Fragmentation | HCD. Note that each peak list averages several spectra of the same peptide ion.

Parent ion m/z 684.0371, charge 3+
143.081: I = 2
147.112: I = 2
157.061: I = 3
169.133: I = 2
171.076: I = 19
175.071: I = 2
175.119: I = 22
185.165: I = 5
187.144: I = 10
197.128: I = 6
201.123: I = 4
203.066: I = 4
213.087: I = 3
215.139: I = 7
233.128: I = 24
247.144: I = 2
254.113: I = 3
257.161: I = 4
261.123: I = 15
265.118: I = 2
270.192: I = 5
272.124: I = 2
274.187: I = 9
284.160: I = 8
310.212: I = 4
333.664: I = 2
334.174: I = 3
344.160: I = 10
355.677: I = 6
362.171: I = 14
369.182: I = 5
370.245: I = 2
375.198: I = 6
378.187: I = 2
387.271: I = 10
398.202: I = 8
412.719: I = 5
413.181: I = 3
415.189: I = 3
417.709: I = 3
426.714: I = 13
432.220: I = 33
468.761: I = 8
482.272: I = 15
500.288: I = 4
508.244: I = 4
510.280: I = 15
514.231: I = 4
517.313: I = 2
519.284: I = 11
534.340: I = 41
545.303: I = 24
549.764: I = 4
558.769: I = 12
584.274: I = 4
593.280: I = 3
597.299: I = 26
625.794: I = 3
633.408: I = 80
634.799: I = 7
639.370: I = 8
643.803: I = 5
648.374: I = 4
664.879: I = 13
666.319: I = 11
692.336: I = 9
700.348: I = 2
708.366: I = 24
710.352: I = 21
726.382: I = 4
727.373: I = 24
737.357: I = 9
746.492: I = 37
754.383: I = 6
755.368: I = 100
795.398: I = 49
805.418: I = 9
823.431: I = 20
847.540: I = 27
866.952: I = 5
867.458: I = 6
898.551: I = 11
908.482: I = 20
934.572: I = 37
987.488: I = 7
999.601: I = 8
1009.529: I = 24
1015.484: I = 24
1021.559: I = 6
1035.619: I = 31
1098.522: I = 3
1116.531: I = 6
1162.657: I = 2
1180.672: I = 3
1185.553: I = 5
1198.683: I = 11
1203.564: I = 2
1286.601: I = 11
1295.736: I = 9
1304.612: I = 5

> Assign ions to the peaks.
- 175.119: y1 +R
- 274.187: y2 +V
- 387.271: y3 +L
- 534.340: y4 +F
- 633.408: y5 +V
- 746.492: y6 +I
- 847.540: y7 +T
- 934.572: y8 +S
- 1035.619: y9 +T
- 1198.683: y10 +Y
- 1295.736: y11 +P
- 648.374: y11^2+
- 270.192: b2 +RL
- 482.272: b4 +PD
- 597.299: b5 +N[Deamidated]
- 755.368: b7 +SA
- 378.187: b7^2+
- 426.714: b8^2+ +P
- 1015.484: b9 +Y
- 508.244: b9^2+
- 1116.531: b10 +T
- 558.769: b10^2+
- 1203.564: b11 +S
- 1304.612: b12 +T
- 257.161: y2-NH3
- 370.245: y3-NH3
- 517.313: y4-NH3
- 1180.672: y10-H2O
- 639.370: y11-H2O^2+
- 233.128: b4-NH3^2+
- 666.319: b6-H2O
- 333.664: b6-H2O^2+
- 737.357: b7-H2O
- 369.182: b7-H2O^2+
- 417.709: b8-H2O^2+
- 1098.522: b10-H2O
- 549.764: b10-H2O^2+
- 1185.553: b11-H2O
- 593.280: b11-H2O^2+
- 1286.601: b12-H2O
- 643.803: b12-H2O^2+
- 700.348: b13-H2O^2+
- 727.373: a7
- 987.488: a9
- 175.071: int N[Deamidated]S-CO
- 187.144: int TI-CO
- 197.128: int TI-H2O
- 203.066: int N[Deamidated]S
- 213.087: int PD
- 215.139: int TI
- 247.144: int VF
- 261.123: int PY
- 265.118: int YT
- 344.160: int PYT-H2O
- 362.171: int PYT

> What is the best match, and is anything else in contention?
RLPDN[Deamidated]SAPYTSTIVFLVR (confidence 99%)

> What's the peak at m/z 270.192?
What appears at m/z 270.192 is b2, namely the first 2 residues (RL), charge 1+.

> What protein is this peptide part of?
Sulfate-binding protein (sbp, P0AG78), residues 104 to 121.

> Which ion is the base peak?
At m/z 755.368 the ion is b7, which denotes the first 7 residues (RLPDNSA), charge 1+.